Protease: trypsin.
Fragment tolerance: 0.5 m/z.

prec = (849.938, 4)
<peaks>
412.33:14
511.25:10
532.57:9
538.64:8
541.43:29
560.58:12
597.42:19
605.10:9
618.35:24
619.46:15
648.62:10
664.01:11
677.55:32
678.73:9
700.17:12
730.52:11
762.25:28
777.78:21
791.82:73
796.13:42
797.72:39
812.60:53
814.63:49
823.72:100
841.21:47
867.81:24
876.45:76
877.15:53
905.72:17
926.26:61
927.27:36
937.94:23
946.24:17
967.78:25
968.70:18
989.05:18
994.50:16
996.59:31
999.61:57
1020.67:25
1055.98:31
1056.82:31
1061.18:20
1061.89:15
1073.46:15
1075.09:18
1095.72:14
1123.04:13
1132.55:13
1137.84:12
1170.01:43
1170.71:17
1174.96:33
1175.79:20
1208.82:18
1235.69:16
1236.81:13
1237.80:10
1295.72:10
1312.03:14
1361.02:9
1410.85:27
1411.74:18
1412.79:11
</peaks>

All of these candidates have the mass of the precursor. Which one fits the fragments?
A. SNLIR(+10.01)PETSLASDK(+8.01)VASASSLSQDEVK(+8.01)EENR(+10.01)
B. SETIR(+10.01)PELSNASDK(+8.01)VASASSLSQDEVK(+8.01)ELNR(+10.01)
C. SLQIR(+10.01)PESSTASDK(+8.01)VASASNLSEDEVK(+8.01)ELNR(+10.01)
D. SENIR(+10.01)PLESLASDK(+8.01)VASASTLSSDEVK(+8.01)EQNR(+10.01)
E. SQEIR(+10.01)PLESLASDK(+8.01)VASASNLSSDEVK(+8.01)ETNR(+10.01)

Option B. b and y ions that find a matching peak: 3 for A, 29 for B, 10 for C, 6 for D and 6 for E.

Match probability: 99%
Explained peaks: {"y3+": 412.33, "y4+": 541.43, "b5+": 597.42, "b11++": 605.10, "b12++": 648.62, "y5+": 677.55, "y5+ iso1": 678.73, "y13++": 762.25, "y14++": 797.72, "b15-H2O++": 814.63, "b15++": 823.72, "y15++": 841.21, "y16++": 876.45, "y7+": 905.72, "y17++": 926.26, "y18++": 994.50, "y8+": 1020.67, "y29+++": 1061.18, "b10+": 1137.84, "b11+": 1208.82, "y10+": 1235.69, "y10+ iso1": 1236.81, "b12+": 1295.72, "b26++": 1361.02, "b13+": 1410.85, "b13+ iso1": 1411.74}